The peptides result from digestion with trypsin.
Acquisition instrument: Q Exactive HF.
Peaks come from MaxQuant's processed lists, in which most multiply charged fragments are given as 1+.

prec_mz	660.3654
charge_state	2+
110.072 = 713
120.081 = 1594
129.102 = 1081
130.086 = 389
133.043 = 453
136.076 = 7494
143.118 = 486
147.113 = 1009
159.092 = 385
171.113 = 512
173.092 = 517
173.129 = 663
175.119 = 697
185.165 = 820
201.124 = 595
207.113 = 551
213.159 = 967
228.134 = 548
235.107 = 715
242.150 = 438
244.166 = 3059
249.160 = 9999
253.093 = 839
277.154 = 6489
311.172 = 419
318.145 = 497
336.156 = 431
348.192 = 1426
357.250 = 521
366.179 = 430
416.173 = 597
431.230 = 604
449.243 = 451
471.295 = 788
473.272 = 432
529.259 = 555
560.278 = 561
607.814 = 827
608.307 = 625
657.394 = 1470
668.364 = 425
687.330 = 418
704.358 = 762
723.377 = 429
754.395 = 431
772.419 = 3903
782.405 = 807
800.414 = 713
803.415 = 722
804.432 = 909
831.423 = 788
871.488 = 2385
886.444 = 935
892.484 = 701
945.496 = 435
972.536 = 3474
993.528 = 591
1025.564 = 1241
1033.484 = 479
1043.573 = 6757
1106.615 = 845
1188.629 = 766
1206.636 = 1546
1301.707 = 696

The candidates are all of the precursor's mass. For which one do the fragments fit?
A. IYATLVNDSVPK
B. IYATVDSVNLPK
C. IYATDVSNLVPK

The answer is B.

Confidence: 99%
Peak labels: 129.102 [y1-H2O], 130.086 [y1-NH3], 136.076 [immonium Y], 147.113 [y1], 173.092 [internal AT], 173.129 [internal TV-CO], 201.124 [internal TV], 207.113 [internal YA-CO], 228.134 [internal NL], 235.107 [internal YA], 244.166 [y2], 249.160 [a2], 277.154 [b2], 318.145 [internal YAT-H2O], 336.156 [internal YAT], 348.192 [b3], 357.250 [y3], 431.230 [b4-H2O], 449.243 [b4], 471.295 [y4], 657.394 [y6], 772.419 [y7], 831.423 [b8-H2O], 871.488 [y8], 972.536 [y9], 1025.564 [y10-H2O], 1043.573 [y10], 1188.629 [y11-H2O], 1206.636 [y11]